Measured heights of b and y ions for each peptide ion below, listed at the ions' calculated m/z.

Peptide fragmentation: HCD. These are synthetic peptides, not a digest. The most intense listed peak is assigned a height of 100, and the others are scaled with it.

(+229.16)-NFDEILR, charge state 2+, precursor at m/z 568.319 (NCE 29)
175.119 75 y1
288.203 7 y2
344.213 13 b1
401.287 31 y3
491.282 5 b2
530.330 93 y4
606.308 100 b3
645.357 6 y5
735.351 60 b4
792.425 11 y6
848.435 60 b5
961.519 39 b6

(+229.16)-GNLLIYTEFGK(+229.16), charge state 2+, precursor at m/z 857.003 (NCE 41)
287.192 17 b1
376.276 21 y1
401.235 70 b2
433.297 29 y2
514.319 87 b3
580.366 30 y3
627.403 100 b4
709.408 13 y4
740.487 41 b5
810.456 19 y5
903.550 11 b6
973.519 23 y6
1004.598 5 b7
1086.603 9 y7
1133.640 4 b8
1199.687 3 y8
1280.709 1 b9
1312.771 1 y9

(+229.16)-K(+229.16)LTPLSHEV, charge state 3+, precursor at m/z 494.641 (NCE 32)
118.086 3 y1
247.129 2 y2
294.218 3 b1++
350.760 2 b2++
384.188 5 y3
401.284 17 b3++
471.220 2 y4
506.352 33 b5++
549.868 100 b6++
618.397 11 b7++
681.357 1 y6
682.919 1 b8++
801.560 1 b3
1098.729 3 b6

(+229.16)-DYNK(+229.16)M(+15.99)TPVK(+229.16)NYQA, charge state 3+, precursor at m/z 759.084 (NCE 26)
218.114 8 y2
345.197 47 b1
381.177 6 y3
490.284 29 b4++
508.260 10 b2
524.803 12 y7++
563.802 37 b5++
614.326 100 b6++
622.303 12 b3
712.386 39 b8++
827.474 10 y10++
852.478 24 y5
884.495 8 y11++
966.027 31 y12++
1029.568 29 b11++
1048.599 76 y7
1149.646 12 y8

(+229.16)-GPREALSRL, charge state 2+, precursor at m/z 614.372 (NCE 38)
132.102 6 y1
287.192 8 b1
288.203 5 y2
335.198 2 b4++
375.235 4 y3
427.258 2 b6++
470.774 4 b7++
471.280 7 y8++
488.319 2 y4
548.825 100 b8++
559.356 18 y5
669.388 7 b4
688.399 5 y6
853.509 5 b6
940.541 10 b7

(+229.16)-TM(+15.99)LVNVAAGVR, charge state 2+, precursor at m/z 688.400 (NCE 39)
175.119 100 y1
274.187 5 y2
331.218 66 b1
402.246 13 y4
473.283 11 y5
478.253 13 b2
572.352 12 y6
591.337 14 b3
686.394 28 y7
690.406 10 b4
785.463 24 y8
804.449 21 b5
898.547 21 y9
903.517 7 b6
974.554 5 b7
1045.591 3 b8
1102.613 3 b9
1201.681 2 b10